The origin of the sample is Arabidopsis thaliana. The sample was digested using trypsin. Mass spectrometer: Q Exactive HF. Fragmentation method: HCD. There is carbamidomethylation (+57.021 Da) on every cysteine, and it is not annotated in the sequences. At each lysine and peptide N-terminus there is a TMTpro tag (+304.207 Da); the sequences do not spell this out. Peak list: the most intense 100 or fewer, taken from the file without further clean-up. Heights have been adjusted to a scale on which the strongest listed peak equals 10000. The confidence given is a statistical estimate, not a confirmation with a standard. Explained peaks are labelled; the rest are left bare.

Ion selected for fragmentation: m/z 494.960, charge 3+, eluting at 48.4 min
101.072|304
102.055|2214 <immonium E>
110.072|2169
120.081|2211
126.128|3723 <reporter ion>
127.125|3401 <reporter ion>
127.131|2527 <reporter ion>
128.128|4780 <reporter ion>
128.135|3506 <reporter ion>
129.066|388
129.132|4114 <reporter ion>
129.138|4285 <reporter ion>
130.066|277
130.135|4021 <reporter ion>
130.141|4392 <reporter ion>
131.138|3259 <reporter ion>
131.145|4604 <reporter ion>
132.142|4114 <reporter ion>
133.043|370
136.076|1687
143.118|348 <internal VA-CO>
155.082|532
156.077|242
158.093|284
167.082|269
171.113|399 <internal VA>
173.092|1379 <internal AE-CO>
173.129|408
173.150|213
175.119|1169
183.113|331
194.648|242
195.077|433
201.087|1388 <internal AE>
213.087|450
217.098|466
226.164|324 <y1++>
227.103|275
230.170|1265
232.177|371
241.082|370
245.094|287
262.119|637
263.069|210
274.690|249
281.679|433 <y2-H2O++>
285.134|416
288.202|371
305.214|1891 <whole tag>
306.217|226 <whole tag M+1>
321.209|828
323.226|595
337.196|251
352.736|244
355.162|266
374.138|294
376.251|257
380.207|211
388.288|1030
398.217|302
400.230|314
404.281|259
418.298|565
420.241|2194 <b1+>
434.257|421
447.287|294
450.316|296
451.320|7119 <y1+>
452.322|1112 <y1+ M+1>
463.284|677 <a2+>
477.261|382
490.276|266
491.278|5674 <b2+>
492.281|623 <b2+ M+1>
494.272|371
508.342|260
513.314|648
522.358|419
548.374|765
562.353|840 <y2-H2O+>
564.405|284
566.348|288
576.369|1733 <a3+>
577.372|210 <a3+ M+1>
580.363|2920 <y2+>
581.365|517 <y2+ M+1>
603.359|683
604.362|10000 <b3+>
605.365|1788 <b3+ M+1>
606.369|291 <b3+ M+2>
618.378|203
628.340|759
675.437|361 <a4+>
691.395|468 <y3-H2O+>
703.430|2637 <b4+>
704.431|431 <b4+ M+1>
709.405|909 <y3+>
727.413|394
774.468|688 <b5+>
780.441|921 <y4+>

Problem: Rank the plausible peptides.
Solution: DALVAEEK
Estimated probability: 0.99
Alternatives: none found

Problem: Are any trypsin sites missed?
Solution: None were missed.

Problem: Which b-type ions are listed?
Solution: b1, b2, b3, b4 and b5.